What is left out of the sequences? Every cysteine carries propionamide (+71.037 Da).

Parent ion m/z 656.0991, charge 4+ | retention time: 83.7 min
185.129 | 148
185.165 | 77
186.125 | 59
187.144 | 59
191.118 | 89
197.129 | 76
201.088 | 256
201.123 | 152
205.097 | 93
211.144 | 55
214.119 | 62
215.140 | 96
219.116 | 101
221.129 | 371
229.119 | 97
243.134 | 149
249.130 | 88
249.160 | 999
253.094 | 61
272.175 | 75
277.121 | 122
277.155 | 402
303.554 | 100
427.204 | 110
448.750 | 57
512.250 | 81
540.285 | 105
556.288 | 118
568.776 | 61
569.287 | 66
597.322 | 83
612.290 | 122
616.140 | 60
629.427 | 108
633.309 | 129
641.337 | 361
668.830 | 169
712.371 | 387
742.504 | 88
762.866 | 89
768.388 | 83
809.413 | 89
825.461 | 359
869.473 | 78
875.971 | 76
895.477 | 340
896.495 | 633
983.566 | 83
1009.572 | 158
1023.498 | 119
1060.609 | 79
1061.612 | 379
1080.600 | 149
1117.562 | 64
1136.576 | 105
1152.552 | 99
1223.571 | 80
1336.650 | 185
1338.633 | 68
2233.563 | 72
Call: YLLSFAHPPSADLEAIALATLHDR, probable
Molecular formula: C120H185N31O35
Mass error: +0.9 ppm
Explained intensity: 57%
Protein: Phosphoribosylformylglycinamidine synthase (PFAS, F1N4K1)
Measured neutral mass: 2620.367 Da
Marked peaks:
185.129 | 148 int. AI
185.165 | 77 none
186.125 | 59 none
187.144 | 59 int. TL-28
191.118 | 89 none
197.129 | 76 int. TL-18
201.088 | 256 int. EA
201.123 | 152 int. LS
205.097 | 93 y3-18^2+
211.144 | 55 none
214.119 | 62 none
215.140 | 96 int. TL
219.116 | 101 none
221.129 | 371 none
229.119 | 97 int. DL
243.134 | 149 int. LE
249.130 | 88 none
249.160 | 999 a2
253.094 | 61 int. HD
272.175 | 75 none
277.121 | 122 none
277.155 | 402 b2
303.554 | 100 none
427.204 | 110 y3
448.750 | 57 y8^2+
512.250 | 81 none
540.285 | 105 y4
556.288 | 118 none
568.776 | 61 none
569.287 | 66 none
597.322 | 83 y17^3+
612.290 | 122 none
616.140 | 60 none
629.427 | 108 none
633.309 | 129 none
641.337 | 361 y5
668.830 | 169 none
712.371 | 387 y6
742.504 | 88 none
762.866 | 89 none
768.388 | 83 none
809.413 | 89 none
825.461 | 359 y7
869.473 | 78 none
875.971 | 76 none
895.477 | 340 y17^2+
896.495 | 633 y8
983.566 | 83 none
1009.572 | 158 y9
1023.498 | 119 none
1060.609 | 79 none
1061.612 | 379 none
1080.600 | 149 y10
1117.562 | 64 none
1136.576 | 105 none
1152.552 | 99 none
1223.571 | 80 none
1336.650 | 185 none
1338.633 | 68 none
2233.563 | 72 none

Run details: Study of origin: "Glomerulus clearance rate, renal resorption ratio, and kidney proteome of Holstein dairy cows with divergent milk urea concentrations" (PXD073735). In terms of species, the sample is from Bos taurus. Experimental condition: strain: German Holstein; material: kidney cortex and medulla; medium: total mixed ration, 15% crude protein. Enzyme used for proteolysis: trypsin. Instrument = Q Exactive HF.